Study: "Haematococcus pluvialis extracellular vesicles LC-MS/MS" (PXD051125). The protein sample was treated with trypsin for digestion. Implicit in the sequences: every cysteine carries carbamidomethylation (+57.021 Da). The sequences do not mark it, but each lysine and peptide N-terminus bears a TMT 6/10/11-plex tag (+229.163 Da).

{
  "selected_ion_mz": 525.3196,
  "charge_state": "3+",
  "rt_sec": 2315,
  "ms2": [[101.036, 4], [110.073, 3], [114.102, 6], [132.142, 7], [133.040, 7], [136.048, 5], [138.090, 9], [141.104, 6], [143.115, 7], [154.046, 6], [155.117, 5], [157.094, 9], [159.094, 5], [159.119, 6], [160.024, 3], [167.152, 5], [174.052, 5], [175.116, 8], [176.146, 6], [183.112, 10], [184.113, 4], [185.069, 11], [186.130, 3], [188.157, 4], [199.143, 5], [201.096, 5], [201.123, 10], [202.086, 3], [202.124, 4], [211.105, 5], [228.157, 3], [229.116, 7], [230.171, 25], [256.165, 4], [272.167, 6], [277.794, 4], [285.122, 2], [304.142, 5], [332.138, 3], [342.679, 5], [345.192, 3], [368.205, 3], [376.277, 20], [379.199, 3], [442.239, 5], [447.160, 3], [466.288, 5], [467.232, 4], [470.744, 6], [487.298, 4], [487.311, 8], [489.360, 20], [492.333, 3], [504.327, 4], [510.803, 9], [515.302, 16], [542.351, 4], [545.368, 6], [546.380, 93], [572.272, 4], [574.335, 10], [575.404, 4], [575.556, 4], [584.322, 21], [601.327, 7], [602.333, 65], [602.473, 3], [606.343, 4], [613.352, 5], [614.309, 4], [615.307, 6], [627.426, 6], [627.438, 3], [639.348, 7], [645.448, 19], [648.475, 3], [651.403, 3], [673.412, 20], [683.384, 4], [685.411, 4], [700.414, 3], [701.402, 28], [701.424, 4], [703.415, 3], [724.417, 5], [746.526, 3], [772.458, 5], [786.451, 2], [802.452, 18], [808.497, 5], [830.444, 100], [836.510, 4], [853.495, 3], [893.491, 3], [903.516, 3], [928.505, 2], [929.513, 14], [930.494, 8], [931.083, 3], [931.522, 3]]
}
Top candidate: VGESVEVVGLK (confident)
Chemical formula: C65[13C]8H126N14[15N]2O21
Precursor error: -7.8 ppm
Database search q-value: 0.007
Source protein: Elongation factor Tu, chloroplastic (tufA, A0A2K9YRK3)
Precursor neutral mass: 1572.937 Da
Matched peaks: 376.277 y1 +K; 489.360 y2 +L; 546.380 y3 +G; 645.448 y4 +V; 515.302 b3 +VGE; 602.333 b4 +S; 701.402 b5 +V; 830.444 b6 +E; 929.513 b7 +V; 627.438 y4-H2O; 584.322 b4-H2O; 487.311 a3; 574.335 a4; 673.412 a5; 802.452 a6; 199.143 int VV; 201.123 int VE-CO; 229.116 int VE; 256.165 int VVG; 230.171 cleaved tag